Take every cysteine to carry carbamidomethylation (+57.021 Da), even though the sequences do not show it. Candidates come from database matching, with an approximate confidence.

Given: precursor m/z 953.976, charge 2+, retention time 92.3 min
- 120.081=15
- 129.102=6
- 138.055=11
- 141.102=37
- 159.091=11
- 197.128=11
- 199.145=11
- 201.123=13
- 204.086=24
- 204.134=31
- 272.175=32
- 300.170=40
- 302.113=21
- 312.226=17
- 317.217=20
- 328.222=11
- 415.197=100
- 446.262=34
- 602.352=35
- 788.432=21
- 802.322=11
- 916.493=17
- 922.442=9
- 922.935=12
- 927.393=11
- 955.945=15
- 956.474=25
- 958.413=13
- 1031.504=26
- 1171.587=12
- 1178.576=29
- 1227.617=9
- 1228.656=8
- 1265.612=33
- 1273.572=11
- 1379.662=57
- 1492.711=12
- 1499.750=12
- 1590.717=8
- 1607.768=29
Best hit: IWDINSFDQWGVELGK 99%
Modifications: none; Elemental formula: C89H127N21O26; Intensity explained: 66%; Bonds covered: 12 of 15; From protein: Glucose-6-phosphate isomerase (GPI, P06744); Measured neutral mass: 1905.937 Da
Fragment ions:
120.081 F immonium
129.102 y1-H2O
159.091 W immonium
204.134 y2
272.175 a2
300.170 b2
302.113 WD internal
317.217 y3
415.197 b3
446.262 y4
602.352 y6
788.432 y7
916.493 y8
1031.504 y9
1178.576 y10
1265.612 y11
1379.662 y12
1590.717 b13
1607.768 y14

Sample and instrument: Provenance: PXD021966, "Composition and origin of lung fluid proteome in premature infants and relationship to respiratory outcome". Sample from Homo sapiens. The sample: material: tracheal aspirate; clinical group: intubated premature infant with lung injury. Enzyme used for proteolysis: trypsin. MS instrument: Q Exactive | fragmentation: HCD.